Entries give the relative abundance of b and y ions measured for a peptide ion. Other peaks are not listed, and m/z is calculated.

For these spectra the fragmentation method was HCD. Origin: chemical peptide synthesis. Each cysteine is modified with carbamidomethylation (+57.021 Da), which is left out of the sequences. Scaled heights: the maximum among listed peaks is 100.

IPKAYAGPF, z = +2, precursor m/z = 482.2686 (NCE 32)
850.446=100 <y8>
753.393=28 <y7>
701.398=81 <b7>
644.377=10 <b6>
625.298=5 <y6>
573.340=4 <b5>
554.261=7 <y5>
425.727=54 <y8 2+>
410.276=4 <b4>
399.729=2 <b8 2+>
391.198=12 <y4>
351.203=2 <b7 2+>
339.239=2 <b3>
320.160=25 <y3>
263.139=100 <y2>
211.144=7 <b2>
166.086=2 <y1>

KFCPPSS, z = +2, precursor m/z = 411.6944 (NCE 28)
717.339=10 <b6>
630.307=2 <b5>
547.218=1 <y5>
533.254=68 <b4>
436.201=99 <b3>
387.187=100 <y4>
359.173=4 <b6 2+>
315.657=1 <b5 2+>
290.135=32 <y3>
276.171=7 <b2>
267.131=3 <b4 2+>
193.082=9 <y2>
106.050=28 <y1>

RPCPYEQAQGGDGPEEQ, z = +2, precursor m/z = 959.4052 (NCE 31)
1771.734=10 <b16>
1642.691=19 <b15>
1416.596=76 <b13>
1359.575=100 <b12>
1244.548=35 <b11>
1187.526=34 <b10>
1130.505=92 <b9>
1002.446=46 <b8>
931.409=41 <b7>
916.364=8 <y9>
886.371=4 <b16 2+>
821.849=9 <b15 2+>
803.350=50 <b6>
788.306=17 <y8>
757.328=4 <b14 2+>
731.284=9 <y7>
708.802=11 <b13 2+>
680.291=6 <b12 2+>
674.308=17 <b5>
565.756=5 <b9 2+>
559.236=26 <y5>
511.245=4 <b4>
502.214=34 <y4>
501.727=7 <b8 2+>
414.192=75 <b3>
276.119=9 <y2>
254.161=32 <b2>
147.076=22 <y1>

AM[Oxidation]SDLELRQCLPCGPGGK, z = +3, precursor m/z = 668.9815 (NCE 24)
1333.624=1 <b11>
1220.540=1 <b10>
1073.487=1 <y10>
967.450=2 <y17 2+>
945.428=2 <y9>
932.451=1 <b8>
901.405=1 <b16 2+>
893.932=100 <y16 2+>
872.894=1 <b15 2+>
850.416=14 <y15 2+>
824.368=1 <b14 2+>
795.857=1 <b13 2+>
792.903=13 <y14 2+>
785.397=2 <y8>
776.349=1 <b7>
736.361=11 <y13 2+>
672.313=22 <y7>
671.840=12 <y12 2+>
667.316=4 <b11 2+>
615.298=7 <y11 2+>
610.774=4 <b10 2+>
575.261=2 <y6>
537.247=1 <y10 2+>
534.223=1 <b5>
530.758=1 <b9 2+>
466.729=1 <b8 2+>
421.139=2 <b4>
415.230=2 <y5>
358.208=1 <y4>
336.660=4 <y7 2+>
306.112=3 <b3>
261.156=1 <y3>
219.080=15 <b2>
147.113=1 <y1>

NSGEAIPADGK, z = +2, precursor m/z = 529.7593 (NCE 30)
944.468=3 <y10>
857.436=33 <y9>
800.415=7 <y8>
671.372=25 <y7>
600.335=14 <y6>
572.267=3 <b6>
487.251=100 <y5>
459.183=10 <b5>
388.146=6 <b4>
319.161=7 <y3>
259.104=4 <b3>
204.134=9 <y2>
202.082=31 <b2>
147.113=6 <y1>

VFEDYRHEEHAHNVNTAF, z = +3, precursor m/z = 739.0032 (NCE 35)
1413.618=25 <b11>
1342.581=18 <b10>
1205.522=16 <b9>
1076.480=13 <b8>
947.437=5 <b7>
939.419=26 <b15 2+>
920.411=4 <y15 2+>
882.398=24 <b14 2+>
832.864=80 <b13 2+>
810.378=23 <b6>
802.384=9 <y7>
775.842=30 <b12 2+>
707.313=25 <b11 2+>
671.794=20 <b10 2+>
654.277=7 <b5>
491.214=6 <b4>
474.222=2 <b7 2+>
247.144=23 <b2>
237.123=23 <y2>
166.086=100 <y1>